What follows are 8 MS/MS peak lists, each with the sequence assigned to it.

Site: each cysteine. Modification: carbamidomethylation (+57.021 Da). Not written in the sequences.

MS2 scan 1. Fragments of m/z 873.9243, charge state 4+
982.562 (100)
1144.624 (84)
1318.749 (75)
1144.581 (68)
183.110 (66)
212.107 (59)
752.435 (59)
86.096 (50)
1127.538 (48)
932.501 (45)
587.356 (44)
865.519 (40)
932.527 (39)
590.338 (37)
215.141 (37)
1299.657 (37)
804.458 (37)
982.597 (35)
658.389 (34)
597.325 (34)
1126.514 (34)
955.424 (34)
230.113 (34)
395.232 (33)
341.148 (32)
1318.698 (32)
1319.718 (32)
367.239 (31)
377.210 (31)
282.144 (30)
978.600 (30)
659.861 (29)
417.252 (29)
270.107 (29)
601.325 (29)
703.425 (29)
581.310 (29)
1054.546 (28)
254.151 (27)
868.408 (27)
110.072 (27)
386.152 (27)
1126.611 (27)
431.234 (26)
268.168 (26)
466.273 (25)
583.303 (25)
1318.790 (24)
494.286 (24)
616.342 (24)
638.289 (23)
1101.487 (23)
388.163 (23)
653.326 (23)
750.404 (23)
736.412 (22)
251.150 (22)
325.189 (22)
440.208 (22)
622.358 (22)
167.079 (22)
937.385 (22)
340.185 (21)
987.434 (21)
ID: IHCNITESYPAVPPIWSVESDDPNLAAVLER (probable, 90%)
Assignments:
982.562 (100) "y9"
1144.624 (84) "none"
1318.749 (75) "none"
1144.581 (68) "none"
183.110 (66) "none"
212.107 (59) "none"
752.435 (59) "none"
86.096 (50) "Imm-L/I"
1127.538 (48) "none"
932.501 (45) "none"
587.356 (44) "y5"
865.519 (40) "none"
932.527 (39) "none"
590.338 (37) "none"
215.141 (37) "none"
1299.657 (37) "y12"
804.458 (37) "none"
982.597 (35) "none"
658.389 (34) "y6"
597.325 (34) "none"
1126.514 (34) "none"
955.424 (34) "b8"
230.113 (34) "none"
395.232 (33) "none"
341.148 (32) "none"
1318.698 (32) "none"
1319.718 (32) "none"
367.239 (31) "none"
377.210 (31) "none"
282.144 (30) "none"
978.600 (30) "none"
659.861 (29) "none"
417.252 (29) "y3"
270.107 (29) "none"
601.325 (29) "none"
703.425 (29) "none"
581.310 (29) "int PPIWS"
1054.546 (28) "y19 2+"
254.151 (27) "none"
868.408 (27) "b7"
110.072 (27) "Imm-H"
386.152 (27) "none"
1126.611 (27) "none"
431.234 (26) "none"
268.168 (26) "int PAV"
466.273 (25) "none"
583.303 (25) "none"
1318.790 (24) "none"
494.286 (24) "none"
616.342 (24) "none"
638.289 (23) "none"
1101.487 (23) "b9-NH3"
388.163 (23) "int CNI"
653.326 (23) "none"
750.404 (23) "none"
736.412 (22) "none"
251.150 (22) "b2"
325.189 (22) "int PNL"
440.208 (22) "none"
622.358 (22) "none"
167.079 (22) "none"
937.385 (22) "none"
340.185 (21) "none"
987.434 (21) "none"

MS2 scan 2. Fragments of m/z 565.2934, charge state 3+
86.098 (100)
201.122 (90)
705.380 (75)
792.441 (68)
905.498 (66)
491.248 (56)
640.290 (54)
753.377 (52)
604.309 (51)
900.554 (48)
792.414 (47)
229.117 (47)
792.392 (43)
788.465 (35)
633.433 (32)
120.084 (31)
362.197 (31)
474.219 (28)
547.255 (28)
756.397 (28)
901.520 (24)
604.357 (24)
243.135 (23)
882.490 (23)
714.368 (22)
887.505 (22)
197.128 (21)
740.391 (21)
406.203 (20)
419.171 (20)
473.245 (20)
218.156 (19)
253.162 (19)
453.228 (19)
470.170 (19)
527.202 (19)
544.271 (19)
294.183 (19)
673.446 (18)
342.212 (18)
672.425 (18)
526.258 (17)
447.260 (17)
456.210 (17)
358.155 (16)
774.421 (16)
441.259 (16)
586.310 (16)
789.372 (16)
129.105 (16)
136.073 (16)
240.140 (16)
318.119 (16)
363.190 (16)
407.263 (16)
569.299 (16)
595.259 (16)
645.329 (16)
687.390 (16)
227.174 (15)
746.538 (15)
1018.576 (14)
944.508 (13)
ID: GSTGMEILLSTLENTK (probable, 90%)
Assignments:
86.098 (100) "Imm-L/I"
201.122 (90) "none"
705.380 (75) "y6"
792.441 (68) "none"
905.498 (66) "y8"
491.248 (56) "y4"
640.290 (54) "none"
753.377 (52) "none"
604.309 (51) "none"
900.554 (48) "none"
792.414 (47) "y7"
229.117 (47) "none"
792.392 (43) "none"
788.465 (35) "none"
633.433 (32) "none"
120.084 (31) "none"
362.197 (31) "none"
474.219 (28) "y4-NH3"
547.255 (28) "none"
756.397 (28) "none"
901.520 (24) "none"
604.357 (24) "none"
243.135 (23) "none"
882.490 (23) "none"
714.368 (22) "none"
887.505 (22) "none"
197.128 (21) "none"
740.391 (21) "none"
406.203 (20) "none"
419.171 (20) "none"
473.245 (20) "none"
218.156 (19) "none"
253.162 (19) "none"
453.228 (19) "none"
470.170 (19) "none"
527.202 (19) "none"
544.271 (19) "none"
294.183 (19) "none"
673.446 (18) "none"
342.212 (18) "none"
672.425 (18) "none"
526.258 (17) "none"
447.260 (17) "none"
456.210 (17) "none"
358.155 (16) "none"
774.421 (16) "none"
441.259 (16) "none"
586.310 (16) "none"
789.372 (16) "b8"
129.105 (16) "none"
136.073 (16) "none"
240.140 (16) "none"
318.119 (16) "none"
363.190 (16) "none"
407.263 (16) "none"
569.299 (16) "none"
595.259 (16) "none"
645.329 (16) "none"
687.390 (16) "none"
227.174 (15) "none"
746.538 (15) "none"
1018.576 (14) "y9"
944.508 (13) "none"

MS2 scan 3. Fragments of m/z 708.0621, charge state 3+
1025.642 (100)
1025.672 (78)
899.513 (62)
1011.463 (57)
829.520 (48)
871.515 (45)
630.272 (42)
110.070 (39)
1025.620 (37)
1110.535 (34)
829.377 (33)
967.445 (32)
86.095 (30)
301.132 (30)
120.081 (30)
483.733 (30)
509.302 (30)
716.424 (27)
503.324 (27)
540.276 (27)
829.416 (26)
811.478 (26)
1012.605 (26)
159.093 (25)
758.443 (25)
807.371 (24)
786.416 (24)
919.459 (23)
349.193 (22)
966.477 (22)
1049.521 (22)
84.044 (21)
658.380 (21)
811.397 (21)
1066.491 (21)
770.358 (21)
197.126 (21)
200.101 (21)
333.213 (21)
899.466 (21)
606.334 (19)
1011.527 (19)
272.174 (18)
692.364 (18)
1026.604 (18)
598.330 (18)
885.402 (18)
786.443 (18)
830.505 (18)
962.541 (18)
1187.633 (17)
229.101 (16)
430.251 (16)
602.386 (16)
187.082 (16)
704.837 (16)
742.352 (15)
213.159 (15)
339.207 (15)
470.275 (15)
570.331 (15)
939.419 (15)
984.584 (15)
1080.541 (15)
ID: QAWNFLSHLPVINVGISVK (probable, 90%)
Assignments:
1025.642 (100) "y10"
1025.672 (78) "none"
899.513 (62) "none"
1011.463 (57) "none"
829.520 (48) "y8"
871.515 (45) "none"
630.272 (42) "b5-NH3"
110.070 (39) "Imm-H"
1025.620 (37) "none"
1110.535 (34) "none"
829.377 (33) "none"
967.445 (32) "b8-NH3"
86.095 (30) "Imm-L/I"
301.132 (30) "none"
120.081 (30) "Imm-F"
483.733 (30) "b8-H2O 2+"
509.302 (30) "none"
716.424 (27) "y7"
503.324 (27) "y5"
540.276 (27) "b9-H2O 2+"
829.416 (26) "b7-H2O"
811.478 (26) "none"
1012.605 (26) "none"
159.093 (25) "Imm-W"
758.443 (25) "none"
807.371 (24) "none"
786.416 (24) "none"
919.459 (23) "none"
349.193 (22) "none"
966.477 (22) "b8-H2O"
1049.521 (22) "none"
84.044 (21) "Imm-Q-NH3"
658.380 (21) "none"
811.397 (21) "none"
1066.491 (21) "none"
770.358 (21) "none"
197.126 (21) "none"
200.101 (21) "b2"
333.213 (21) "y3"
899.466 (21) "none"
606.334 (19) "none"
1011.527 (19) "none"
272.174 (18) "none"
692.364 (18) "none"
1026.604 (18) "none"
598.330 (18) "none"
885.402 (18) "none"
786.443 (18) "none"
830.505 (18) "none"
962.541 (18) "none"
1187.633 (17) "none"
229.101 (16) "none"
430.251 (16) "none"
602.386 (16) "y6"
187.082 (16) "none"
704.837 (16) "none"
742.352 (15) "none"
213.159 (15) "none"
339.207 (15) "none"
470.275 (15) "none"
570.331 (15) "none"
939.419 (15) "none"
984.584 (15) "none"
1080.541 (15) "b9-NH3"

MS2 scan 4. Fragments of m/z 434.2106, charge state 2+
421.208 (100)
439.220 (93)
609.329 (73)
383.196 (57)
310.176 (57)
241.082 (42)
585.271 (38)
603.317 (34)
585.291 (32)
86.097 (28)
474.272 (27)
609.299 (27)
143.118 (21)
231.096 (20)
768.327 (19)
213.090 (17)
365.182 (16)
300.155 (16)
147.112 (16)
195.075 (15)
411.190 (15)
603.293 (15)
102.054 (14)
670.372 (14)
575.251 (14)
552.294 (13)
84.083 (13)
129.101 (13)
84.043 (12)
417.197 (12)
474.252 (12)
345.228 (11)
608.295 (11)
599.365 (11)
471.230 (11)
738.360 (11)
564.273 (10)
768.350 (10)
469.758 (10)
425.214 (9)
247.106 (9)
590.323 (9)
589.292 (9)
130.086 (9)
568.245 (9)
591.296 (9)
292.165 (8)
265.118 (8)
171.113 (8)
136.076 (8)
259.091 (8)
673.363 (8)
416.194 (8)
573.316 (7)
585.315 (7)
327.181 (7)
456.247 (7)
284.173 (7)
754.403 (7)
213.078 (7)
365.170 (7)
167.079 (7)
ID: EEGIEYK (confident, 99%)
Assignments:
421.208 (100) "y3-H2O"
439.220 (93) "y3"
609.329 (73) "y5"
383.196 (57) "none"
310.176 (57) "y2"
241.082 (42) "b2-H2O"
585.271 (38) "none"
603.317 (34) "none"
585.291 (32) "none"
86.097 (28) "Imm-L/I"
474.272 (27) "none"
609.299 (27) "none"
143.118 (21) "int GI-CO"
231.096 (20) "a2"
768.327 (19) "none"
213.090 (17) "none"
365.182 (16) "none"
300.155 (16) "int EGI"
147.112 (16) "y1"
195.075 (15) "none"
411.190 (15) "b4-H2O"
603.293 (15) "none"
102.054 (14) "a1"
670.372 (14) "none"
575.251 (14) "none"
552.294 (13) "y4"
84.083 (13) "none"
129.101 (13) "y1-H2O"
84.043 (12) "Imm-E-H2O"
417.197 (12) "none"
474.252 (12) "none"
345.228 (11) "none"
608.295 (11) "none"
599.365 (11) "none"
471.230 (11) "none"
738.360 (11) "y6"
564.273 (10) "none"
768.350 (10) "none"
469.758 (10) "none"
425.214 (9) "none"
247.106 (9) "none"
590.323 (9) "none"
589.292 (9) "none"
130.086 (9) "y1-NH3"
568.245 (9) "none"
591.296 (9) "none"
292.165 (8) "y2-H2O"
265.118 (8) "none"
171.113 (8) "int GI"
136.076 (8) "Imm-Y"
259.091 (8) "b2"
673.363 (8) "none"
416.194 (8) "none"
573.316 (7) "none"
585.315 (7) "none"
327.181 (7) "none"
456.247 (7) "none"
284.173 (7) "none"
754.403 (7) "none"
213.078 (7) "none"
365.170 (7) "none"
167.079 (7) "none"

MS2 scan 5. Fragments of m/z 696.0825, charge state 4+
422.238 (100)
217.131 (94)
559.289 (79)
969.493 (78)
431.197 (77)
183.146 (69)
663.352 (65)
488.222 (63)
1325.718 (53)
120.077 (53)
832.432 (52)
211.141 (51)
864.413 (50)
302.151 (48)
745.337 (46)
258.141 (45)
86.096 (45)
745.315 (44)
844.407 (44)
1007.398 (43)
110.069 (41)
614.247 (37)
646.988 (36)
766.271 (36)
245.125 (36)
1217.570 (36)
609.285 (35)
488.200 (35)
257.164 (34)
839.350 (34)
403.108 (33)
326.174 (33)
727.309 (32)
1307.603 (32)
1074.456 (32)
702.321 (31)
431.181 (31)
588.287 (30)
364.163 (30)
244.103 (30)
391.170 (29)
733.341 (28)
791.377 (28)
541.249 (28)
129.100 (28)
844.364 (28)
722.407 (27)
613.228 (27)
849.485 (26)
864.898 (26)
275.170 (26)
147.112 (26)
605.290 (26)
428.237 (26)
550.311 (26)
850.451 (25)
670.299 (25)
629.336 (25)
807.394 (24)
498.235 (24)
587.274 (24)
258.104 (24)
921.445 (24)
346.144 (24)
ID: EQPFGEGVPLDGDDPEHIQWIFQK (probable, 90%)
Assignments:
422.238 (100) "y3"
217.131 (94) "none"
559.289 (79) "none"
969.493 (78) "none"
431.197 (77) "none"
183.146 (69) "none"
663.352 (65) "y10 2+"
488.222 (63) "none"
1325.718 (53) "y10"
120.077 (53) "none"
832.432 (52) "y6-NH3"
211.141 (51) "none"
864.413 (50) "y14 2+"
302.151 (48) "int PFG"
745.337 (46) "none"
258.141 (45) "y2-NH3"
86.096 (45) "Imm-L/I"
745.315 (44) "b7"
844.407 (44) "none"
1007.398 (43) "none"
110.069 (41) "Imm-H"
614.247 (37) "none"
646.988 (36) "none"
766.271 (36) "none"
245.125 (36) "none"
1217.570 (36) "none"
609.285 (35) "none"
488.200 (35) "none"
257.164 (34) "none"
839.350 (34) "none"
403.108 (33) "int DGDD"
326.174 (33) "none"
727.309 (32) "b7-H2O"
1307.603 (32) "none"
1074.456 (32) "none"
702.321 (31) "none"
431.181 (31) "none"
588.287 (30) "none"
364.163 (30) "int PEH"
244.103 (30) "none"
391.170 (29) "none"
733.341 (28) "none"
791.377 (28) "int PEHIQW"
541.249 (28) "b5-H2O"
129.100 (28) "none"
844.364 (28) "none"
722.407 (27) "none"
613.228 (27) "none"
849.485 (26) "none"
864.898 (26) "none"
275.170 (26) "y2"
147.112 (26) "y1"
605.290 (26) "none"
428.237 (26) "none"
550.311 (26) "y8 2+"
850.451 (25) "none"
670.299 (25) "none"
629.336 (25) "none"
807.394 (24) "none"
498.235 (24) "none"
587.274 (24) "none"
258.104 (24) "b2"
921.445 (24) "none"
346.144 (24) "none"

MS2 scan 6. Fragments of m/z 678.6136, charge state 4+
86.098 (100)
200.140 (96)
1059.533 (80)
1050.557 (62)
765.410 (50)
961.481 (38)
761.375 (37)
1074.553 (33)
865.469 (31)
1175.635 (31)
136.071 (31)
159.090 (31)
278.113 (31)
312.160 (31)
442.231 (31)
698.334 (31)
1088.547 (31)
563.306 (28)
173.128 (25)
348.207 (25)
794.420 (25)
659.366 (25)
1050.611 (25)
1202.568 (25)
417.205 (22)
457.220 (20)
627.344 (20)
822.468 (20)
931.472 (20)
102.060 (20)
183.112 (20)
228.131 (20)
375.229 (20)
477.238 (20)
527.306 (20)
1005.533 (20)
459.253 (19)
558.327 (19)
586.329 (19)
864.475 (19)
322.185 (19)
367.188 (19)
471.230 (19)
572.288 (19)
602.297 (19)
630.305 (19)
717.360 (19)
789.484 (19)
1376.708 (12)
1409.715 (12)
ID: NITLPHLESQSLSIQWVYNILDK (probable, 90%)
Assignments:
86.098 (100) "Imm-L/I"
200.140 (96) "a2"
1059.533 (80) "none"
1050.557 (62) "y8"
765.410 (50) "y6"
961.481 (38) "none"
761.375 (37) "none"
1074.553 (33) "none"
865.469 (31) "none"
1175.635 (31) "none"
136.071 (31) "none"
159.090 (31) "Imm-W"
278.113 (31) "none"
312.160 (31) "b3-NH3"
442.231 (31) "none"
698.334 (31) "none"
1088.547 (31) "none"
563.306 (28) "none"
173.128 (25) "none"
348.207 (25) "none"
794.420 (25) "none"
659.366 (25) "none"
1050.611 (25) "none"
1202.568 (25) "none"
417.205 (22) "none"
457.220 (20) "none"
627.344 (20) "none"
822.468 (20) "none"
931.472 (20) "none"
102.060 (20) "none"
183.112 (20) "none"
228.131 (20) "b2"
375.229 (20) "y3"
477.238 (20) "none"
527.306 (20) "none"
1005.533 (20) "b9"
459.253 (19) "none"
558.327 (19) "none"
586.329 (19) "none"
864.475 (19) "y7"
322.185 (19) "none"
367.188 (19) "none"
471.230 (19) "none"
572.288 (19) "none"
602.297 (19) "b11-NH3 2+"
630.305 (19) "none"
717.360 (19) "none"
789.484 (19) "none"
1376.708 (12) "none"
1409.715 (12) "none"

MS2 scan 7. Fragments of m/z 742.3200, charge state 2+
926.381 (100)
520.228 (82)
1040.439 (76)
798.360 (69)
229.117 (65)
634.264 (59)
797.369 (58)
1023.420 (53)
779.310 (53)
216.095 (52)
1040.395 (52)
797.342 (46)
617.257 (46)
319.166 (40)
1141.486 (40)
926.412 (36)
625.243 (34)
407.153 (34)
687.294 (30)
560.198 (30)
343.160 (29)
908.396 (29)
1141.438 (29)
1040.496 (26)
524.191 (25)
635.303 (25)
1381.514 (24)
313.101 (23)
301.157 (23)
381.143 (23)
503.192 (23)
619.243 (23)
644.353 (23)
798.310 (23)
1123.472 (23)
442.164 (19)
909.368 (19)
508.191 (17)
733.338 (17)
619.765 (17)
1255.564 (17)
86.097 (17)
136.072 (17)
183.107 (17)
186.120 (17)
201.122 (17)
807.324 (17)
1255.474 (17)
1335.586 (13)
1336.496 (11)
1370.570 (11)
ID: LDNTNEYNSNDGK (confident, 99%)
Assignments:
926.381 (100) "y8"
520.228 (82) "y5"
1040.439 (76) "y9"
798.360 (69) "none"
229.117 (65) "b2"
634.264 (59) "none"
797.369 (58) "none"
1023.420 (53) "y9-NH3"
779.310 (53) "none"
216.095 (52) "none"
1040.395 (52) "none"
797.342 (46) "y7"
617.257 (46) "y6-NH3"
319.166 (40) "y3"
1141.486 (40) "y10"
926.412 (36) "none"
625.243 (34) "none"
407.153 (34) "none"
687.294 (30) "b6"
560.198 (30) "none"
343.160 (29) "b3"
908.396 (29) "none"
1141.438 (29) "none"
1040.496 (26) "none"
524.191 (25) "none"
635.303 (25) "none"
1381.514 (24) "none"
313.101 (23) "none"
301.157 (23) "none"
381.143 (23) "none"
503.192 (23) "none"
619.243 (23) "none"
644.353 (23) "none"
798.310 (23) "none"
1123.472 (23) "y10-H2O"
442.164 (19) "none"
909.368 (19) "y8-NH3"
508.191 (17) "none"
733.338 (17) "none"
619.765 (17) "none"
1255.564 (17) "none"
86.097 (17) "Imm-L/I"
136.072 (17) "none"
183.107 (17) "none"
186.120 (17) "none"
201.122 (17) "a2"
807.324 (17) "none"
1255.474 (17) "none"
1335.586 (13) "none"
1336.496 (11) "none"
1370.570 (11) "y12"

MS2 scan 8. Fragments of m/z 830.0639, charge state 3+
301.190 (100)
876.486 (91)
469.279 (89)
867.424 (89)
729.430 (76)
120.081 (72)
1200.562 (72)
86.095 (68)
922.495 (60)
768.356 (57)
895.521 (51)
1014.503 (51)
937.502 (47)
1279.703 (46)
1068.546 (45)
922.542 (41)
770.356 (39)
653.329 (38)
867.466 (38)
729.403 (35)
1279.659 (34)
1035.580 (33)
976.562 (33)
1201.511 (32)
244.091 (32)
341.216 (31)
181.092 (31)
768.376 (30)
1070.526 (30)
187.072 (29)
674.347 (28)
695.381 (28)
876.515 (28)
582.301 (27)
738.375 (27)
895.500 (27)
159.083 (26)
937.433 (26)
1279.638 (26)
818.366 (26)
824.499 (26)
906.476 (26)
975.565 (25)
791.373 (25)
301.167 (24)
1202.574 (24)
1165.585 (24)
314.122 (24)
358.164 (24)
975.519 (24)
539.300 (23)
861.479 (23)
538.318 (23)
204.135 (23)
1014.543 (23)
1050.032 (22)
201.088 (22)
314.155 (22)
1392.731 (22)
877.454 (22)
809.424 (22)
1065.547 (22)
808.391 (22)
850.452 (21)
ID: ADGFGDNPFYHCLVAEILPAPGK (probable, 90%)
Assignments:
301.190 (100) "y3"
876.486 (91) "none"
469.279 (89) "y5"
867.424 (89) "none"
729.430 (76) "none"
120.081 (72) "Imm-F"
1200.562 (72) "y22-NH3 2+"
86.095 (68) "Imm-L/I"
922.495 (60) "none"
768.356 (57) "none"
895.521 (51) "y9"
1014.503 (51) "none"
937.502 (47) "none"
1279.703 (46) "none"
1068.546 (45) "none"
922.542 (41) "none"
770.356 (39) "none"
653.329 (38) "none"
867.466 (38) "none"
729.403 (35) "none"
1279.659 (34) "none"
1035.580 (33) "none"
976.562 (33) "none"
1201.511 (32) "none"
244.091 (32) "b3"
341.216 (31) "none"
181.092 (31) "none"
768.376 (30) "none"
1070.526 (30) "none"
187.072 (29) "b2"
674.347 (28) "none"
695.381 (28) "none"
876.515 (28) "none"
582.301 (27) "none"
738.375 (27) "none"
895.500 (27) "none"
159.083 (26) "none"
937.433 (26) "none"
1279.638 (26) "none"
818.366 (26) "int PFYHCL"
824.499 (26) "y8"
906.476 (26) "y16 2+"
975.565 (25) "none"
791.373 (25) "none"
301.167 (24) "none"
1202.574 (24) "none"
1165.585 (24) "none"
314.122 (24) "none"
358.164 (24) "none"
975.519 (24) "none"
539.300 (23) "none"
861.479 (23) "none"
538.318 (23) "none"
204.135 (23) "y2"
1014.543 (23) "none"
1050.032 (22) "none"
201.088 (22) "none"
314.155 (22) "none"
1392.731 (22) "none"
877.454 (22) "none"
809.424 (22) "none"
1065.547 (22) "none"
808.391 (22) "none"
850.452 (21) "none"

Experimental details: organism=Homo sapiens. Digested with trypsin. Which instrument? TripleTOF 5600.